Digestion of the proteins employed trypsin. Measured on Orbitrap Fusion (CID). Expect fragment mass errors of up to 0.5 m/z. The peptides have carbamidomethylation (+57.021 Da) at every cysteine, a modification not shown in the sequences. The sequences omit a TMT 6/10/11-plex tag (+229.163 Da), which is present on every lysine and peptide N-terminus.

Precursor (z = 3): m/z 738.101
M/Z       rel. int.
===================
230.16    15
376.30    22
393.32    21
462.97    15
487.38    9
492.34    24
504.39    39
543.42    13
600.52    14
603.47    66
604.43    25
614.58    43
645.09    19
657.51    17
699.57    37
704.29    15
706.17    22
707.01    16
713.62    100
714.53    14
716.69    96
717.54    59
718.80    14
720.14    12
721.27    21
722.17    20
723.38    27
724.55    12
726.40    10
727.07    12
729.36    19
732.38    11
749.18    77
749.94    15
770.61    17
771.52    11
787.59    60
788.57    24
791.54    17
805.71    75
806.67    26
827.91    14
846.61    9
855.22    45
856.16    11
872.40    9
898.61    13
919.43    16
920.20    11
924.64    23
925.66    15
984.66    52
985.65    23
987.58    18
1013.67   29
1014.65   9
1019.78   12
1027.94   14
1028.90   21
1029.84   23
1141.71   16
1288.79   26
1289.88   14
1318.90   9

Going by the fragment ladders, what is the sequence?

Precursor neutral mass is 2211.281 Da (m/z 738.101, charge state 3+).

The y ions, taken from the C-terminus, build up from water plus a proton (19.018):
y1 376.30: +357.28 = K(+229.16)
y2 504.39: +128.09 = Q
y3 603.47: +99.08 = V
y4 716.69: +113.22 = L/I
y5 787.59: +70.90 = A
y6 924.64: +137.05 = H
Remainder from the last y ion to MH+: 1287.65 = residues not identified by this step

b ladder (N-terminus first), start = proton (1.007):
b 543.42: +542.41 = residues not identified by this step
b 657.51: +114.09 = N
b 898.61: +241.10 = a gap consistent with L/I + Q
b 1013.67: +115.06 = D
b 1141.71: +128.04 = Q
b 1288.79: +147.08 = F

What the steps support is <gap 542.41>N<gap 241.10>DQFHALVQK; they leave the rest open. Mass does not tell L from I, so L stands for either.

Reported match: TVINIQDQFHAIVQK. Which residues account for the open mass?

Gap 542.41 -> (+229.16)-TVI (542.363)
Gap 241.10 -> IQ (241.143)
Its calculated mass is 2211.278 Da, and the precursor gives 2211.281.

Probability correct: 99%
Peak identities:
y1	376.30
y6++	462.97
y2-NH3	487.38
y2	504.39
b3	543.42
y8++	600.52
y3	603.47
y3 iso1	604.43
b9++	645.09
b4	657.51
b10++	713.62
y4	716.69
parent-H2O+++	732.38
b11++	749.18
y5	787.59
y5 iso1	788.57
b12++	805.71
b13++	855.22
b6	898.61
y6	924.64
y6 iso1	925.66
b7	1013.67
b7 iso1	1014.65
b8	1141.71
b9	1288.79
b9 iso1	1289.88